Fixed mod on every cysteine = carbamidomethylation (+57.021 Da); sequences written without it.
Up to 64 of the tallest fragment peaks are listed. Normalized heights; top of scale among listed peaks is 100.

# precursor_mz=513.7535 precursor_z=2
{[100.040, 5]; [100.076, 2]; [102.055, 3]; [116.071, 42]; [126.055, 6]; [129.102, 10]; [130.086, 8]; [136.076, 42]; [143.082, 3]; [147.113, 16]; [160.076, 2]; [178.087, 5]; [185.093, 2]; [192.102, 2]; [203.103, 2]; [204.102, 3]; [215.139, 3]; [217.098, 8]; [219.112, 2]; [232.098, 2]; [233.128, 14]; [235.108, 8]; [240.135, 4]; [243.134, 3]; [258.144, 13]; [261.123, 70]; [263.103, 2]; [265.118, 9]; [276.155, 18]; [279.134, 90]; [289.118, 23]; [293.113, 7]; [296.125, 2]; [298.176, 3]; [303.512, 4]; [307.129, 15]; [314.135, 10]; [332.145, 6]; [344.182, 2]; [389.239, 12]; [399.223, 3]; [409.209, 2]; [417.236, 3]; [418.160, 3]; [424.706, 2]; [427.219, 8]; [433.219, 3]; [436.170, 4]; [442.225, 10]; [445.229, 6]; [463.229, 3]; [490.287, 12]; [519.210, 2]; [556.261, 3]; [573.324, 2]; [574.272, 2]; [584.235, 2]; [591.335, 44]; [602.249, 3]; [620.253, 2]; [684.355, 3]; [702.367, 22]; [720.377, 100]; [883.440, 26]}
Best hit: (+42.01)-TYETTLEK (prob. 0.85)
Molecular formula: C45H71N9O18
Mass error: +0.7 ppm
Intensity explained: 76%
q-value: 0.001
From protein: Albumin (ALB, P02768)
Location: 376-383
Protein's organism: Homo sapiens
Precursor neutral mass: 1025.492 Da
Ions assigned:
{[100.040, 5] unknown; [100.076, 2] unknown; [102.055, 3] E immonium; [116.071, 42] a1; [126.055, 6] unknown; [129.102, 10] y1-H2O; [130.086, 8] y1-NH3; [136.076, 42] Y immonium; [143.082, 3] unknown; [147.113, 16] y1; [160.076, 2] unknown; [178.087, 5] unknown; [185.093, 2] int. TT-H2O; [192.102, 2] unknown; [203.103, 2] int. TT; [204.102, 3] unknown; [215.139, 3] int. TL; [217.098, 8] unknown; [219.112, 2] unknown; [232.098, 2] unknown; [233.128, 14] unknown; [235.108, 8] unknown; [240.135, 4] unknown; [243.134, 3] int. LE; [258.144, 13] y2-H2O; [261.123, 70] unknown; [263.103, 2] unknown; [265.118, 9] int. YE-CO; [276.155, 18] y2; [279.134, 90] a2; [289.118, 23] b2-H2O; [293.113, 7] int. YE; [296.125, 2] unknown; [298.176, 3] unknown; [303.512, 4] unknown; [307.129, 15] b2; [314.135, 10] int. ETT-H2O; [332.145, 6] int. ETT; [344.182, 2] int. TLE; [389.239, 12] y3; [399.223, 3] unknown; [409.209, 2] unknown; [417.236, 3] unknown; [418.160, 3] b3-H2O; [424.706, 2] unknown; [427.219, 8] unknown; [433.219, 3] y7-H2O²⁺; [436.170, 4] b3; [442.225, 10] y7²⁺; [445.229, 6] int. ETTL; [463.229, 3] unknown; [490.287, 12] y4; [519.210, 2] b4-H2O; [556.261, 3] unknown; [573.324, 2] y5-H2O; [574.272, 2] unknown; [584.235, 2] unknown; [591.335, 44] y5; [602.249, 3] unknown; [620.253, 2] b5-H2O; [684.355, 3] unknown; [702.367, 22] y6-H2O; [720.377, 100] y6; [883.440, 26] y7}

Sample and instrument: Biological source: Homo sapiens. Protease: trypsin. Fragmentation = HCD.